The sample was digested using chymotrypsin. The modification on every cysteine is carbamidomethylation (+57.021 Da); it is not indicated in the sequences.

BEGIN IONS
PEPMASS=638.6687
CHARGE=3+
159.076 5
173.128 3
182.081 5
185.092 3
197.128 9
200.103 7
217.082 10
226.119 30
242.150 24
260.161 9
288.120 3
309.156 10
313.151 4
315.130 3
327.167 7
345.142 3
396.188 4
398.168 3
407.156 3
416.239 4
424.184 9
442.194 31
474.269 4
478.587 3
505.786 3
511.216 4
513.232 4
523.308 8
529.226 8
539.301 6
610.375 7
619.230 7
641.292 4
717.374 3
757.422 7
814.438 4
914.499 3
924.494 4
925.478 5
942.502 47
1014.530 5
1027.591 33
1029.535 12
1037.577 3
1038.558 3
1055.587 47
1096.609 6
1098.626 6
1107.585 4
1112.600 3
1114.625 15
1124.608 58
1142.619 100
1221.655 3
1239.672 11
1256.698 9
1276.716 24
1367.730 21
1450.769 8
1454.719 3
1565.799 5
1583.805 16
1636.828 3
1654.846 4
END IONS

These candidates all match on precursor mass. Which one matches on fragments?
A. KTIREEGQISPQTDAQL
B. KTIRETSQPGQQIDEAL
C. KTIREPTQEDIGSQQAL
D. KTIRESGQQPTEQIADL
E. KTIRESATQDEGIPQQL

A, namely KTIREEGQISPQTDAQL. Series b and y, matched ions: 10 for A, 0 for B, 1 for C, 1 for D and 2 for E.

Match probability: 0.99
Explained peaks:
260.161 y2
757.422 b6
814.438 b7
942.502 b8
1055.587 b9
1142.619 b10
1239.672 b11
1367.730 b12
1583.805 b14
1654.846 b15
242.150 y2-H2O
924.494 b8-H2O
925.478 b8-NH3
1037.577 b9-H2O
1038.558 b9-NH3
1124.608 b10-H2O
1221.655 b11-H2O
1450.769 b13-H2O
1565.799 b14-H2O
1636.828 b15-H2O
1027.591 a9
1114.625 a10
185.092 int(SP)
200.103 int(AQ)
217.082 int(TD)
226.119 int(PQ)
288.120 int(TDA)
309.156 int(PQT-H2O)
313.151 int(SPQ)
315.130 int(EGQ)
327.167 int(PQT)
345.142 int(QTD)
442.194 int(PQTD)
513.232 int(PQTDA)
641.292 int(PQTDAQ)